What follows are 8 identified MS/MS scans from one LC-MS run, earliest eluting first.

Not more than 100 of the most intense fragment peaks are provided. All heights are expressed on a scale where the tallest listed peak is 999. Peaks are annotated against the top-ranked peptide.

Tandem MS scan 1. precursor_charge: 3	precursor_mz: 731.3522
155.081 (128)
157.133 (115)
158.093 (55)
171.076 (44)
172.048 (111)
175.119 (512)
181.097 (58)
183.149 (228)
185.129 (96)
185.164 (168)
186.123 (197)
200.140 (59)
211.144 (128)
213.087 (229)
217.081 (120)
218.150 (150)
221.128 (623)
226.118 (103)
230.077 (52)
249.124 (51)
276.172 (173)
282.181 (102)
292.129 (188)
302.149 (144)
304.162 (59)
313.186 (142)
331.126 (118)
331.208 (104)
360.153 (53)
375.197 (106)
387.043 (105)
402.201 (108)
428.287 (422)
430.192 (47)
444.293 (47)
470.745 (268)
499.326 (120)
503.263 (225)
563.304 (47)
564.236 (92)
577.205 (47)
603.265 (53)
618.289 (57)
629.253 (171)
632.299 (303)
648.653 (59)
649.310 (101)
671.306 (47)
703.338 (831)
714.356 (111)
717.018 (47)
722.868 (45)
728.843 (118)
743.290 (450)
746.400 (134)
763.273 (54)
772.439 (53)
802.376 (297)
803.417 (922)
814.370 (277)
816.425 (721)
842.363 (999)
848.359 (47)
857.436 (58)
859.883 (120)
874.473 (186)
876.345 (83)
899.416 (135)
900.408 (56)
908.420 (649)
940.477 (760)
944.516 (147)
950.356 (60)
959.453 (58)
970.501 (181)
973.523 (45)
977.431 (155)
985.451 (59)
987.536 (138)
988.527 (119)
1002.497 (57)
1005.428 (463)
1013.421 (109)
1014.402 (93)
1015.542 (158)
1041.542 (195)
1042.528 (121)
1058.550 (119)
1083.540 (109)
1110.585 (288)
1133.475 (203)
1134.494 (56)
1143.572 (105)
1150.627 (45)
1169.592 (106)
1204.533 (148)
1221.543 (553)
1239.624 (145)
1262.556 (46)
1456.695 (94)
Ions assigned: 175.119 [y1 +R], 331.208 [y3 +GV], 444.293 [y4 +L], 746.400 [y7 +GNM], 803.417 [y8 +G], 940.477 [y9 +H], 470.745 [y9^2], 1110.585 [y11 +GI], 1239.624 [y12 +E], 1456.695 [y14 +GC[+57.0215]], 728.843 [y14^2], 802.376 [y15^2 +F], 859.883 [y16^2 +D], 908.420 [y17^2 +P], 249.124 [b2 +TF], 158.093 [y1-NH3], 899.416 [y17-H2O^2], 221.128 [a2], 360.153 [int(PDF)], 577.205 [int(PDFGC[+57.0215])]
Likeliest peptide: TFKPDFGC[+57.0215]EGIHGGNMLGVR, secure
Calculated mass: 2191.0303 Da; Precursor mass error: +2.0 ppm; Share of listed intensity explained: 30%; Observed mass: 2191.035 Da; Order not shown by the fragments: T1-F2, G7-C8, G10-I11, G14-M16, G18-V19

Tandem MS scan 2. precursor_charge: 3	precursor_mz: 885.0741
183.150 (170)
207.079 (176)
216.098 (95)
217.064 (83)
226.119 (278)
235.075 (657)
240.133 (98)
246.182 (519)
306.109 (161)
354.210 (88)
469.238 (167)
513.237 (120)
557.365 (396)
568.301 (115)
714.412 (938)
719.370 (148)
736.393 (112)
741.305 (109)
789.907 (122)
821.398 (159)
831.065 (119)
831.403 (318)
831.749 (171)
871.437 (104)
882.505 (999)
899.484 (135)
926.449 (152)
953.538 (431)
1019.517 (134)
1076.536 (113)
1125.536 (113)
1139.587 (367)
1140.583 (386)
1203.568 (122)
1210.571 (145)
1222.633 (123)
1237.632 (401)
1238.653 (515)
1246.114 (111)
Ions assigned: 246.182 [y2 +VK], 714.412 [y6], 882.505 [y8 +PA], 953.538 [y9 +A], 1139.587 [y11 +GE], 831.403 [y15^2], 235.075 [b2 +M[+15.9949]S], 306.109 [b3 +A], 1222.633 [y12-CH4SO], 217.064 [b2-H2O], 207.079 [a2], 216.098 [int(NT)], 226.119 [int(PQ)], 240.133 [int(APA)], 354.210 [int(PQK)], 469.238 [int(PQKD)], 1140.583 [y11+i]
Likeliest peptide: M[+15.9949]SANTDDQLLDFM[+15.9949]GEAPAPQKDVK, probable
Calculated mass: 2652.2047 Da; Precursor mass error: -1.6 ppm; Share of listed intensity explained: 61%; Source protein: Uncharacterized protein (DPMN_012013, A0A9D4N1L6); Observed mass: 2652.200 Da; Order not shown by the fragments: M1-S2, N4-L9, L10-M13, G14-E15, P17-A18, P19-D22, V23-K24

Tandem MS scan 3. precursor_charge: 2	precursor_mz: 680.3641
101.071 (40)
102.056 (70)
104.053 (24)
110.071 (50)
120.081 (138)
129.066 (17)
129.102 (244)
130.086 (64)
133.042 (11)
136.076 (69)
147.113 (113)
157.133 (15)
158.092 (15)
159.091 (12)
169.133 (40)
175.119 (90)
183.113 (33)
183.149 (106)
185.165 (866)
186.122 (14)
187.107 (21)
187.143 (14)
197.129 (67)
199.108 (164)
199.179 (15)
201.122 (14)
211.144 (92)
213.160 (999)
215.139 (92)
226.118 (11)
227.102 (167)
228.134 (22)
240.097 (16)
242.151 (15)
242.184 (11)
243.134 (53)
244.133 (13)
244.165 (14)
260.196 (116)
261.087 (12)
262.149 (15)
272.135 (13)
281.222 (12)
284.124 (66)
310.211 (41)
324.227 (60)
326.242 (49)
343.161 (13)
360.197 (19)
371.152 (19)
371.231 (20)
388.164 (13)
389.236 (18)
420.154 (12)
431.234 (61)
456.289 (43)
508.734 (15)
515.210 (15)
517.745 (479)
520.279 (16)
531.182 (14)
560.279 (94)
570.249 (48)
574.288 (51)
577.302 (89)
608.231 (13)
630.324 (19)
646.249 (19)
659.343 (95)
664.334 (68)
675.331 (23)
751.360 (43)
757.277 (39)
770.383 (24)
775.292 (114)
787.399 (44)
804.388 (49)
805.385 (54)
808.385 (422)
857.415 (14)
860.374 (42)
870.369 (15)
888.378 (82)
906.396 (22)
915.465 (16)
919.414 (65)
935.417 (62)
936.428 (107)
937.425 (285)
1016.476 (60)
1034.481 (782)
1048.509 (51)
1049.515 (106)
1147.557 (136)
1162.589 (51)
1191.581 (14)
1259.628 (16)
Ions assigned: 147.113 [y1 +K], 260.196 [y2 +L], 389.236 [y3 +E], 520.279 [y4 +M], 577.302 [y5 +G], 664.334 [y6 +S], 751.360 [y7 +S], 808.385 [y8 +G], 937.425 [y9 +E], 1034.481 [y10 +P], 517.745 [y10^2], 1147.557 [y11 +L], 574.288 [y11^2], 213.160 [b2 +VI], 326.242 [b3 +L], 129.102 [y1-H2O], 130.086 [y1-NH3], 242.184 [y2-H2O], 371.231 [y3-H2O], 560.279 [y5-NH3], 919.414 [y9-H2O], 1016.476 [y10-H2O], 508.734 [y10-H2O^2], 185.165 [a2], 183.149 [int(LP-CO)], 199.108 [int(PE-CO)], 211.144 [int(LP)], 227.102 [int(PE)], 284.124 [int(PEG)], 324.227 [int(ILP)], 515.210 [int(PEGSSG)], 102.056 [E immonium], 104.053 [M immonium]
Likeliest peptide: VILPEGSSGMELK, secure
Calculated mass: 1358.7116 Da; Precursor mass error: +1.5 ppm; Share of listed intensity explained: 72%; Source protein: Dolichyl-diphosphooligosaccharide--protein glycosyltransferase subunit 1 (DPMN_005286, A0A9D4MRV9); Observed mass: 1358.714 Da; Order not shown by the fragments: V1-I2
Probably co-isolated: LENDMKDFEQQVEAANR, charge 3, m/z 679.65; its peaks: 175.119 [y1], 243.134 [b2], 360.197 [y3], 431.234 [y4], 659.343 [y6], 787.399 [y7], 915.465 [y8], 1191.581 [y10]

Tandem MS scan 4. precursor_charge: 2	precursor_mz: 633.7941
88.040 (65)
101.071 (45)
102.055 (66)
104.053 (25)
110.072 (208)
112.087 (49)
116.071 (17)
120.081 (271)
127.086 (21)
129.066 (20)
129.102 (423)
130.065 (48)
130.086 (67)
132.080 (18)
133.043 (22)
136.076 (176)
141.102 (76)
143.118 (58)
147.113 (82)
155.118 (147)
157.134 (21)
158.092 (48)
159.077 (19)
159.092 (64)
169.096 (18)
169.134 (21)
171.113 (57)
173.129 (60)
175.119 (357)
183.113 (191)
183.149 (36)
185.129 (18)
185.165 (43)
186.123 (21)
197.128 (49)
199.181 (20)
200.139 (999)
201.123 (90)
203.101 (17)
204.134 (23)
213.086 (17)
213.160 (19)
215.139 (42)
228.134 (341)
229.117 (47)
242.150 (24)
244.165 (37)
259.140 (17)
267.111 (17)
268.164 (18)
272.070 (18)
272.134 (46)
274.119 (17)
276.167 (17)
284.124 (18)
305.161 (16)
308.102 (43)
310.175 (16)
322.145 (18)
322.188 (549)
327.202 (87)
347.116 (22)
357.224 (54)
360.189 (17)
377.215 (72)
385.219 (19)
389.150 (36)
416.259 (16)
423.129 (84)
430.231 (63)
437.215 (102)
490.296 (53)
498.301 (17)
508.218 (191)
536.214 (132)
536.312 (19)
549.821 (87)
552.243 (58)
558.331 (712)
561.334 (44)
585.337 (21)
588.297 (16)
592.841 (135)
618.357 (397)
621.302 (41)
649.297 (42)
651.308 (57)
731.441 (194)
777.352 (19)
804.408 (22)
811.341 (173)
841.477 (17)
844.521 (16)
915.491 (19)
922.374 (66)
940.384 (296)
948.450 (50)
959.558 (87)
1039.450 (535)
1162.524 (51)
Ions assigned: 175.119 [y1 +R], 322.188 [y2 +F], 437.215 [y3 +D], 552.243 [y4 +D], 651.308 [y5 +V], 811.341 [y6 +C[+57.0215]], 940.384 [y7 +E], 1039.450 [y8 +V], 228.134 [b2 +NI], 327.202 [b3 +V], 158.092 [y1-NH3], 305.161 [y2-NH3], 922.374 [y7-H2O], 310.175 [b3-NH3], 200.139 [a2], 185.165 [int(IV-CO)], 201.123 [int(VE-CO)], 213.160 [int(IV)], 229.117 [int(VE)], 389.150 [int(VEC[+57.0215])], 88.040 [D immonium], 102.055 [E immonium], 112.087 [R-NH3 immonium], 120.081 [F immonium], 133.043 [C(cam) immonium]
Likeliest peptide: NIVEC[+57.0215]VDDFR, secure
Calculated mass: 1265.5710 Da; Precursor mass error: +2.1 ppm; Share of listed intensity explained: 46%; Source protein: DDHD domain-containing protein (DPMN_034193, A0A9D4M858); Observed mass: 1265.574 Da; Order not shown by the fragments: N1-I2

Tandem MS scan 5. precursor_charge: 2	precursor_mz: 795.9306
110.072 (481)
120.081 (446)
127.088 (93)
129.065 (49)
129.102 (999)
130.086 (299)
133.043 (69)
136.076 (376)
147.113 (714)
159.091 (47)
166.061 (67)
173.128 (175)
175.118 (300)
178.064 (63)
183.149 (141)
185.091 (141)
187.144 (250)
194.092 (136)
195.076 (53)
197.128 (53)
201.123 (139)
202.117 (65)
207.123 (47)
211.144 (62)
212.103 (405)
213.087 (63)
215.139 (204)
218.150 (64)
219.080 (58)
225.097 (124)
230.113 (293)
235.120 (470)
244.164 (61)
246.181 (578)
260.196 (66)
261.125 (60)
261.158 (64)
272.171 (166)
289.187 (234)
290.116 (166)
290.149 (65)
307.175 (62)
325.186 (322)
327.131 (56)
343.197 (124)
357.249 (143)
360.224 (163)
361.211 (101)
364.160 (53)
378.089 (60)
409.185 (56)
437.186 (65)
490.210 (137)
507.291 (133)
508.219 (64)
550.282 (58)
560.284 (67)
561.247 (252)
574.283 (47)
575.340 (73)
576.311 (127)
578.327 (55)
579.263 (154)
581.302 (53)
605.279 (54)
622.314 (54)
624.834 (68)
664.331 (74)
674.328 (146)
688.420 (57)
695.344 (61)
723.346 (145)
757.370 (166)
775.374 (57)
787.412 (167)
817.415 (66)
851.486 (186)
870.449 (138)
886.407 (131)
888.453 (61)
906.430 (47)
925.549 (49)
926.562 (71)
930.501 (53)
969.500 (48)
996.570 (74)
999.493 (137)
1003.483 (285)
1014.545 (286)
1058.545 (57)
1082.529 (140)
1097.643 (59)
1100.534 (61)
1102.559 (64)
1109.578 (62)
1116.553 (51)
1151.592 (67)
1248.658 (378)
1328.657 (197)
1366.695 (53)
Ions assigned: 147.113 [y1 +K], 246.181 [y2 +V], 361.211 [y3 +D], 575.340 [y5 +TI], 688.420 [y6 +L], 851.486 [y7 +Y], 1014.545 [y8 +Y], 576.311 [y9^2 +H], 1248.658 [y10 +P], 624.834 [y10^2], 230.113 [b2 +QT], 343.197 [b3 +I], 129.102 [y1-H2O], 130.086 [y1-NH3], 212.103 [b2-H2O], 213.087 [b2-NH3], 325.186 [b3-H2O], 560.284 [b5-NH3], 723.346 [b6-NH3], 886.407 [b7-NH3], 999.493 [b8-NH3], 1100.534 [b9-NH3], 550.282 [b9-H2O^2], 1328.657 [b11-NH3], 664.331 [b11-H2O^2], 202.117 [a2], 787.412 [parent-NH3^2], 183.149 [int(IP-CO)], 187.144 [int(TI-CO)], 197.128 [int(TI-H2O)], 207.123 [int(PH-CO)], 211.144 [int(IP)], 215.139 [int(TI)], 235.120 [int(PH)], 327.131 [int(YY)], 561.247 [int(PHYY)], 674.328 [int(PHYYL)], 775.374 [int(PHYYLT)], 110.072 [H immonium], 136.076 [Y immonium]
Likeliest peptide: QTIPHYYLTIDVK, secure
Calculated mass: 1589.8453 Da; Precursor mass error: +0.8 ppm; Share of listed intensity explained: 60%; Observed mass: 1589.847 Da; Order not shown by the fragments: Q1-T2, T9-I10

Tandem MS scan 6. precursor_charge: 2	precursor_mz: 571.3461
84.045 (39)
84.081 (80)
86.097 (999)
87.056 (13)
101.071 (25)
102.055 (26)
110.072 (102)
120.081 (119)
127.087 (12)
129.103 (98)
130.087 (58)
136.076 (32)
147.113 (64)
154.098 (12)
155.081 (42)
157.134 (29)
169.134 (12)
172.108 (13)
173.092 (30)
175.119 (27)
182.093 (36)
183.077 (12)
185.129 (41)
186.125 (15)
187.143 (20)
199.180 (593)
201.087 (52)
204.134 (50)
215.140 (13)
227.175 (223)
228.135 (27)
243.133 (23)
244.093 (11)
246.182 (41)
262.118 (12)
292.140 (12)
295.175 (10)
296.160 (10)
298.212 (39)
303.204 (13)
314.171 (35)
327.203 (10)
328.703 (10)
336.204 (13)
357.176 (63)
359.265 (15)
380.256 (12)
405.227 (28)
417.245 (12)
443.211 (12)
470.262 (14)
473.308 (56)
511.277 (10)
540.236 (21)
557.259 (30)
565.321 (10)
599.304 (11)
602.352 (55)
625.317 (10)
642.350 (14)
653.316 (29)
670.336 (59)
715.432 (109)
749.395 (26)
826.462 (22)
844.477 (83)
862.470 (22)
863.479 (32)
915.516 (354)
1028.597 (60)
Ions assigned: 147.113 [y1 +K], 246.182 [y2 +V], 359.265 [y3 +L], 473.308 [y4 +N], 602.352 [y5 +E], 715.432 [y6 +L], 844.477 [y7 +E], 915.516 [y8 +A], 1028.597 [y9 +L], 227.175 [b2 +LL], 298.212 [b3 +A], 129.103 [y1-H2O], 130.087 [y1-NH3], 826.462 [y7-H2O], 199.180 [a2], 157.134 [int(LA-CO)], 173.092 [int(AE-CO)], 183.077 [int(AE-H2O)], 185.129 [int(LA)], 201.087 [int(AE)], 215.140 [int(EL-CO)], 228.135 [int(NL)], 243.133 [int(EL)], 244.093 [int(EN)], 296.160 [int(LAE-H2O)], 314.171 [int(LAE)], 327.203 [int(NLV)], 357.176 [int(LEN)], 443.211 [int(AELE)], 470.262 [int(LENL)], 84.045 [E-H2O immonium], 84.081 [K-NH3 immonium], 86.097 [L/I immonium], 87.056 [N immonium], 102.055 [E immonium]
Likeliest peptide: LLAELENLVK, secure
Calculated mass: 1140.6754 Da; Precursor mass error: +1.9 ppm; Share of listed intensity explained: 79%; Source protein: Exocyst complex component 1 (DPMN_109913, A0A9D4KBF1); Observed mass: 1140.678 Da; Order not shown by the fragments: none

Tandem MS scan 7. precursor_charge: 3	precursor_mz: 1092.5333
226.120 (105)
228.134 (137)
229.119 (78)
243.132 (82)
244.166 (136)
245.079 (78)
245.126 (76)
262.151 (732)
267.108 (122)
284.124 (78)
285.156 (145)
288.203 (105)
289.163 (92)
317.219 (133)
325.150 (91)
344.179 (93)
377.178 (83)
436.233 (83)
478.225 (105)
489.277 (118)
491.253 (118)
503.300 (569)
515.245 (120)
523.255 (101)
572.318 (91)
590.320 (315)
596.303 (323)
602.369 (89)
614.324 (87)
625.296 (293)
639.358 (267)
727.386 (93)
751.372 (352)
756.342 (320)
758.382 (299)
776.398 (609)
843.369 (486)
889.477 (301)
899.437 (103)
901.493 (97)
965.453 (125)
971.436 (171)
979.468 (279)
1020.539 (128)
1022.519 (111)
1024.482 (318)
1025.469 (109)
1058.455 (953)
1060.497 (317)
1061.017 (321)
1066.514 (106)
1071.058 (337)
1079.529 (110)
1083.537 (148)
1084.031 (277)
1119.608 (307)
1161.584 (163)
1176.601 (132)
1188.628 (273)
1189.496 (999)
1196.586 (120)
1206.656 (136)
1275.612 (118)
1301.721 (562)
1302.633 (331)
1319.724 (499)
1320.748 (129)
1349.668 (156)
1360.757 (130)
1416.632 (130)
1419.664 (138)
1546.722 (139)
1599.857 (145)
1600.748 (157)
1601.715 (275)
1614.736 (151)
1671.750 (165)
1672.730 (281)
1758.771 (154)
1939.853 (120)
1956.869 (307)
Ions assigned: 262.151 [y2 +SR], 377.178 [y3 +D], 478.225 [y4 +T], 625.296 [y5 +F], 756.342 [y6 +M], 843.369 [y7 +S], 971.436 [y8 +Q], 1058.455 [y9 +S], 1189.496 [y10 +M], 1416.632 [y12 +NL], 1614.736 [y14 +PT], 1671.750 [y15 +G], 1758.771 [y16 +S], 1956.869 [y18 +PT], 285.156 [b3 +NVA], 515.245 [b5 +ET], 614.324 [b6 +V], 727.386 [b7 +I], 1020.539 [b10 +VGH], 1119.608 [b11 +V], 1206.656 [b12 +S], 1319.724 [b13 +L], 245.126 [y2-NH3], 1939.853 [y18-NH3], 596.303 [b6-H2O], 1188.628 [b12-H2O], 1301.721 [b13-H2O], 228.134 [int(NL)]
Likeliest peptide: NVAETVIVGHVSLPTSGPTNLMSQSMFTDSR, probable
Calculated mass: 3274.5962 Da; Precursor mass error: -5.5 ppm; Share of listed intensity explained: 45%; Source protein: SLIT-ROBO Rho GTPase activating protein (DPMN_005057, A0A9D4MSH6); Observed mass: 3274.578 Da; Order not shown by the fragments: N1-A3, E4-T5, V8-H10, P14-T15, P18-T19, N20-L21, S30-R31

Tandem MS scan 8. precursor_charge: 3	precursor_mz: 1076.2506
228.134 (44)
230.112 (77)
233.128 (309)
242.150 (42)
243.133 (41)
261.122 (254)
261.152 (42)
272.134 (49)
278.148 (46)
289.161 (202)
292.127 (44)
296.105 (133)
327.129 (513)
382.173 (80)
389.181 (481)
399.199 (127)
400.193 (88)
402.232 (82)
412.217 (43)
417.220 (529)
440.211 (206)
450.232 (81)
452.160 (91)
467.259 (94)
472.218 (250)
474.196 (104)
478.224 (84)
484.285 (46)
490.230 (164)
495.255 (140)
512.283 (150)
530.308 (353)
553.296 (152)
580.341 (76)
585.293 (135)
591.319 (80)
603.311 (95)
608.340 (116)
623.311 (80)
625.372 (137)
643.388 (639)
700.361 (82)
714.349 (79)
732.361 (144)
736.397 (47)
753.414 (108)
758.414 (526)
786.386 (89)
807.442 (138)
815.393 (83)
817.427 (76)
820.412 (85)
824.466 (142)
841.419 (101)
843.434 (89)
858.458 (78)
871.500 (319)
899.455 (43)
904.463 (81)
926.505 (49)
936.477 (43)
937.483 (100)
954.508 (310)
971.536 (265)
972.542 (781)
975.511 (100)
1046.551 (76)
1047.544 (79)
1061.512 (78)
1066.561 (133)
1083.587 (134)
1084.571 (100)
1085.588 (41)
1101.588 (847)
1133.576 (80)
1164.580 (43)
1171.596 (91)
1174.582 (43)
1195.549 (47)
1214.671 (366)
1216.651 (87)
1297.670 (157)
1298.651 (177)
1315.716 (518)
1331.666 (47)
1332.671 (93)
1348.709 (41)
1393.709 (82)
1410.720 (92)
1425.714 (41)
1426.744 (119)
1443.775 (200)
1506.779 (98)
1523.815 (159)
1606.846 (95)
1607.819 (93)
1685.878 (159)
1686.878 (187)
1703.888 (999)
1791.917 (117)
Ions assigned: 289.161 [y2 +NR], 417.220 [y3 +Q], 530.308 [y4 +I], 643.388 [y5 +L], 758.414 [y6 +D], 871.500 [y7 +L], 972.542 [y8 +T], 1101.588 [y9 +E], 1214.671 [y10 +L], 1315.716 [y11 +T], 1443.775 [y12 +Q], 1606.846 [y13 +Y], 1703.888 [y14 +P], 399.199 [b4], 512.283 [b5 +L], 625.372 [b6 +I], 753.414 [b7 +Q], 824.466 [b8 +A], 971.536 [b9 +F], 1297.670 [b12 +PND], 1410.720 [b13 +L], 1523.815 [b14 +L], 272.134 [y2-NH3], 400.193 [y3-NH3], 1083.587 [y9-H2O], 1084.571 [y9-NH3], 1426.744 [y12-NH3], 1685.878 [y14-H2O], 1686.878 [y14-NH3], 843.434 [y14-H2O^2], 382.173 [b4-NH3], 495.255 [b5-NH3], 608.340 [b6-NH3], 736.397 [b7-NH3], 807.442 [b8-NH3], 954.508 [b9-NH3], 1393.709 [b13-NH3], 1506.779 [b14-NH3], 484.285 [a5], 228.134 [int(NL)], 230.112 [int(QT)], 233.128 [int(PY-CO)], 242.150 [int(IQ)], 243.133 [int(LE)], 261.122 [int(PY)], 292.127 [int(YQ)], 327.129 [int(PND)], 389.181 [int(PYQ)], 440.211 [int(PNDL)], 474.196 [int(FPND)], 490.230 [int(PYQT)], 553.296 [int(PNDLL)], 603.311 [int(PYQTL)]
Likeliest peptide: LGNNLIQAFPNDLLPYQTLETLDLIQNR, probable
Calculated mass: 3225.7034 Da; Precursor mass error: +8.2 ppm; Share of listed intensity explained: 76%; Source protein: Uncharacterized protein (DPMN_001921, A0A9D4RQR9); Observed mass: 3225.730 Da; Order not shown by the fragments: L1-N4, P10-D12, N27-R28

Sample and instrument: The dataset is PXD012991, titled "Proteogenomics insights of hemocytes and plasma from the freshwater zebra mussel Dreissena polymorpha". The analysed material came from Dreissena polymorpha. Enzymatic digestion was performed using trypsin. Tandem mass spectra were obtained on Q Exactive.